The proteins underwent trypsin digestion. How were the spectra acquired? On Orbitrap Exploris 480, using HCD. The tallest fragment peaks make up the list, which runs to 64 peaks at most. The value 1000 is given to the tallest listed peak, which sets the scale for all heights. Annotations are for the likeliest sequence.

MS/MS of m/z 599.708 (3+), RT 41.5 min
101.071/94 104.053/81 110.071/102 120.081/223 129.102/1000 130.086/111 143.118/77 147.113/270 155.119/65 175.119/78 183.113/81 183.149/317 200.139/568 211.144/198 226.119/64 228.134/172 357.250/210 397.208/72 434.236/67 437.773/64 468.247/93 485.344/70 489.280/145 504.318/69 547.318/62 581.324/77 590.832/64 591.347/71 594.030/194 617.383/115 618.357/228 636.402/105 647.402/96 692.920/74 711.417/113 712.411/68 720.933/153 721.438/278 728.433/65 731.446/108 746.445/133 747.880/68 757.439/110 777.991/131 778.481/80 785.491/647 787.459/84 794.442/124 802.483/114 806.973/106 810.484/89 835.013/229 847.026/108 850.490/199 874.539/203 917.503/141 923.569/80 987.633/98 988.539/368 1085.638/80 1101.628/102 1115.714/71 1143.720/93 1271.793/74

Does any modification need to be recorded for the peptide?
No, nothing to report.

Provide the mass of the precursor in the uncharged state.
Result 1796.102 Da; calc: (m/z − 1.00728) × 3.

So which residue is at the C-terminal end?
K = lysine.

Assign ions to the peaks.
y1 = 147.113; y3 = 357.250; y4 = 504.318; y6 = 746.445; y7 = 874.539; y7^2 = 437.773; y8 = 987.633; y10 = 1143.720; y11 = 1271.793; y11^2 = 636.402; y12^2 = 692.920; y13^2 = 721.438; y14^2 = 777.991; y15^2 = 835.013; b7 = 711.417; b8 = 810.484; b9 = 923.569; b12^2 = 647.402; b13^2 = 720.933; y1-H2O = 129.102; y1-NH3 = 130.086; y6-H2O = 728.433; b2-NH3 = 226.119; b13-NH3^2 = 712.411; precursor-NH3^3 = 594.030; imm Q = 101.071; imm F = 120.081

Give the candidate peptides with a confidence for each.
KNIGLQGVLKEIFPIK
Confidence: 99%

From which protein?
DNA-directed RNA polymerase subunit beta (rpoB, B2UQY2), residues 41 to 56.

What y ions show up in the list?
y1, y3, y4, y6, y7, y8, y10, y11, y12, y13, y14 and y15.

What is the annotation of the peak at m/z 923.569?
Ion: b9. m/z: 923.569. Corresponds to the first 9 residues (KNIGLQGVL), charge 1+.

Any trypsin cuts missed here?
n = 2; after K1 and K10.